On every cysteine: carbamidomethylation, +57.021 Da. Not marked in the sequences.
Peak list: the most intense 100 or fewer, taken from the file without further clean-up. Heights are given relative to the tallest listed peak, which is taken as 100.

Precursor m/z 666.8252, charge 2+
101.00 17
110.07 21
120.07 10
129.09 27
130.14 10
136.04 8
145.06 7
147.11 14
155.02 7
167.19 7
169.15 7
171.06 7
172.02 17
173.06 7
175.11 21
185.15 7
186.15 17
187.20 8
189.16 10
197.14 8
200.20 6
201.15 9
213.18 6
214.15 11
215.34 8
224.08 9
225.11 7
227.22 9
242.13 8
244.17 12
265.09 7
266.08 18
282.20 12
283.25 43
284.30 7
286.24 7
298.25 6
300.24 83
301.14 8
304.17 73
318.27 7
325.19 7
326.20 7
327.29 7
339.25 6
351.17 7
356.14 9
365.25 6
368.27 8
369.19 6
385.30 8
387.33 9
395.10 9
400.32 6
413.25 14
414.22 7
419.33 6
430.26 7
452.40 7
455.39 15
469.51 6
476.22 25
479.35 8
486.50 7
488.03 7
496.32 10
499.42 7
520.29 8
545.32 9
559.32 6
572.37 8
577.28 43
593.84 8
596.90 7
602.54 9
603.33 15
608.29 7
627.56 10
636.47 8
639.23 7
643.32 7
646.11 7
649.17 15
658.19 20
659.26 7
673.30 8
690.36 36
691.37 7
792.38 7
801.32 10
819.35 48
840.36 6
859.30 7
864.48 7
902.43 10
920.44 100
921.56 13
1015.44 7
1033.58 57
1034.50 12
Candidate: NGQLTELTGDER
ID confidence: almost certain
Calculated mass: 1331.6317 Da
Error: +3.1 ppm
Intensity explained: 48%
Bonds covered: 10 of 11
Residues whose order the peaks leave open: N1-G2
Fragment ions:
155.02 b2-NH3
172.02 b2
175.11 y1
282.20 b3-H2O
286.24 y2-H2O
300.24 b3
304.17 y2
385.30 a4
413.25 b4
419.33 y3
476.22 y4
496.32 b5-H2O
559.32 y5-H2O
577.28 y5
643.32 b6
673.30 y6-NH3
690.36 y6
691.37 y6 13C
819.35 y7
840.36 b8-NH3
902.43 y8-H2O
920.44 y8
921.56 y8 13C
1015.44 y9-H2O
1033.58 y9
1034.50 y9 13C

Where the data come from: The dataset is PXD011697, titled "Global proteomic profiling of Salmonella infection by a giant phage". Source organism: Salmonella phage SPN3US. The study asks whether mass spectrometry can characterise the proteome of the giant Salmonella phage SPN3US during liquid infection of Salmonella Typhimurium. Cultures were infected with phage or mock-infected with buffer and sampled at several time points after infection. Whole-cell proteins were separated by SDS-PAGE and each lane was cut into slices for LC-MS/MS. Sample conditions: material: cells; medium: M9CA medium with glucose. Proteins were subjected to digestion with trypsin. Mass spectrometer used: Orbitrap Fusion Lumos. The fragment scans are low resolution (about ±0.5 m/z).